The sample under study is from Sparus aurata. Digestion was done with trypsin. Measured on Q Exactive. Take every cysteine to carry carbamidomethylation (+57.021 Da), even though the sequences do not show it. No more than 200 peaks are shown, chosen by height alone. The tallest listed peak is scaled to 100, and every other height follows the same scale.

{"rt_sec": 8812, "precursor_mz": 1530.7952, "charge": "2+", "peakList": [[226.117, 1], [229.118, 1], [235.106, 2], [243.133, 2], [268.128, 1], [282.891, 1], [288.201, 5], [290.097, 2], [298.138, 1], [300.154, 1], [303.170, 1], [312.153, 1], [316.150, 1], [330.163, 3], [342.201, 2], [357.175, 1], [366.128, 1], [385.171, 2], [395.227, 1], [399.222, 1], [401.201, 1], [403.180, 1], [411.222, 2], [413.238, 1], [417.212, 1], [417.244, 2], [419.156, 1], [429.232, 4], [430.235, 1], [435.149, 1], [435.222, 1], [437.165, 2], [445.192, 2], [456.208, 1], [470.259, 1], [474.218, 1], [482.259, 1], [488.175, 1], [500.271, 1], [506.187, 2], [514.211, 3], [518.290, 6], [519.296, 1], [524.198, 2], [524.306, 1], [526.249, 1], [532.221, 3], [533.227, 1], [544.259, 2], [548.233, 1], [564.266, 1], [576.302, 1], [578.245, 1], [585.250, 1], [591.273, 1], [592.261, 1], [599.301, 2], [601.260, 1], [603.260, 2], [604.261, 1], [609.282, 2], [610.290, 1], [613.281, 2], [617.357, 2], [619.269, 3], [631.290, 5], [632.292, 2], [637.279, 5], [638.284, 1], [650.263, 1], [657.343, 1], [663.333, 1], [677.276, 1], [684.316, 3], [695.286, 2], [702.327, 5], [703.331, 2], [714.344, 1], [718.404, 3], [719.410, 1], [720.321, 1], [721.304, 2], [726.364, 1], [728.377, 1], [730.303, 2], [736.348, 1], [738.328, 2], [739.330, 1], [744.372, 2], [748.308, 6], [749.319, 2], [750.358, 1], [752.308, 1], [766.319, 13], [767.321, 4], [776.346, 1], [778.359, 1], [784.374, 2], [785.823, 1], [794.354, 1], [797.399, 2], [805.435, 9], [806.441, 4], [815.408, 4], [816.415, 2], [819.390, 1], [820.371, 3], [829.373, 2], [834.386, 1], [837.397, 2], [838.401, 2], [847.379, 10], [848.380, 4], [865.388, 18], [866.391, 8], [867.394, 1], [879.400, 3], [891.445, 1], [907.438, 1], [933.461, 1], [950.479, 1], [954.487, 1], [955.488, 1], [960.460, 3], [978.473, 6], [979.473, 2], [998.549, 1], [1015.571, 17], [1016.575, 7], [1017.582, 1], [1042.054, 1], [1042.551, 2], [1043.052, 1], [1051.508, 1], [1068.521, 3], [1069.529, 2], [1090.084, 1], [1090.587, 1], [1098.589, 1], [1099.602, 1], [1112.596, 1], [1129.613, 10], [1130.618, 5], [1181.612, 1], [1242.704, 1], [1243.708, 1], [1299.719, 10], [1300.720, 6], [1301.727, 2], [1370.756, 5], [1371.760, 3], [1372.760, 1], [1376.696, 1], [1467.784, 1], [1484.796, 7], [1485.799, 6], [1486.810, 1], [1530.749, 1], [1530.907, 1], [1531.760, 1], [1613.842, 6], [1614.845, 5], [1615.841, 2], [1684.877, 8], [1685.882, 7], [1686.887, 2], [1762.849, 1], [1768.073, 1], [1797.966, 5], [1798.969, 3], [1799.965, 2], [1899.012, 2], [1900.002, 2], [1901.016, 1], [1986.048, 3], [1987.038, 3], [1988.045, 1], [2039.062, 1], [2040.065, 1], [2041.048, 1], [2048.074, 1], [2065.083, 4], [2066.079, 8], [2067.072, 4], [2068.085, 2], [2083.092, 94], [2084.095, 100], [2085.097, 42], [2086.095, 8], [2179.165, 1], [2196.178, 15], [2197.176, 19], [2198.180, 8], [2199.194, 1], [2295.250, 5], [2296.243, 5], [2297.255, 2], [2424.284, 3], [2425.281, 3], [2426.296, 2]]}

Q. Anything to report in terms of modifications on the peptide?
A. No, none.

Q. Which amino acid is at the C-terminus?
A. Arginine (R).

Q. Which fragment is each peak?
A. 288.201 y2 +LR, 417.244 y3 +E, 518.290 y4 +T, 617.357 y5 +V, 718.404 y6 +T, 805.435 y7 +S, 1015.571 y9 +PI, 1129.613 y10 +N, 1242.704 y11 +L, 1299.719 y12 +G, 1370.756 y13 +A, 1484.796 y14 +N, 1613.842 y15 +E, 1684.877 y16 +A, 1797.966 y17 +L, 1899.012 y18 +T, 1986.048 y19 +S, 2083.092 y20 +P, 1042.054 y20²⁺, 2196.178 y21 +I, 1098.589 y21²⁺, 2295.250 y22 +V, 2424.284 y23 +E, 235.106 b2 +AY, 437.165 b4 +SD, 524.198 b5 +S, 637.279 b6 +L, 766.319 b7 +E, 865.388 b8 +V, 978.473 b9 +I, 1376.696 b13, 998.549 y9-NH3, 1112.596 y10-NH3, 1467.784 y14-NH3, 2065.083 y20-H2O, 2066.079 y20-NH3, 2179.165 y21-NH3, 1090.084 y21-NH3²⁺, 419.156 b4-H2O, 506.187 b5-H2O, 619.269 b6-H2O, 748.308 b7-H2O, 847.379 b8-H2O, 960.460 b9-H2O, 609.282 a6, 738.328 a7, 837.397 a8, 950.479 a9, 229.118 int(EV), 243.133 int(LE), 290.097 int(SDS), 298.138 int(DSL-H2O), 312.153 int(SLE-H2O), 316.150 int(DSL), 330.163 int(SLE), 342.201 int(LEV), 366.128 int(YSD), 399.222 int(IPST), 403.180 int(SDSL), 429.232 int(SLEV), 445.192 int(DSLE), 470.259 int(PSTLA), 599.301 int(PSTLAE), 430.235 int(SLEV) iso1, 519.296 y4 iso1, 610.290 a6 iso1, 638.284 b6 iso1, 719.410 y6 iso1, 739.330 a7 iso1, 767.321 b7 iso1, 806.441 y7 iso1, 838.401 a8 iso1, 848.380 b8-H2O iso1, 866.391 b8 iso1, 867.394 b8 iso2, 979.473 b9 iso1, 1016.575 y9 iso1, 1017.582 y9 iso2, 1042.551 y20²⁺ iso1, 1043.052 y20²⁺ iso2, 1090.587 y21-NH3²⁺ iso1, 1130.618 y10 iso1, 1243.708 y11 iso1, 1300.720 y12 iso1, 1301.727 y12 iso2, 1371.760 y13 iso1, 1372.760 y13 iso2, 1485.799 y14 iso1, 1486.810 y14 iso2, 1614.845 y15 iso1, 1615.841 y15 iso2, 1685.882 y16 iso1, 1686.887 y16 iso2, 1798.969 y17 iso1, 1799.965 y17 iso2, 1900.002 y18 iso1, 1901.016 y18 iso2, 1987.038 y19 iso1, 1988.045 y19 iso2, 2067.072 y20-NH3 iso1, 2068.085 y20-NH3 iso2, 2084.095 y20 iso1, 2085.097 y20 iso2, 2086.095 y20 iso3, 2197.176 y21 iso1, 2198.180 y21 iso2, 2199.194 y21 iso3, 2296.243 y22 iso1, 2297.255 y22 iso2, 2425.281 y23 iso1, 2426.296 y23 iso2

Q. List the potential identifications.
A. AYSDSLEVIPSTLAENAGLNPISTVTELR (0.99)

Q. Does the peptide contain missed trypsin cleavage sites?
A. The peptide contains none.

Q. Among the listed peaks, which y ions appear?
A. y2, y3, y4, y5, y6, y7, y9, y10, y11, y12, y13, y14, y15, y16, y17, y18, y19, y20, y21, y22 and y23.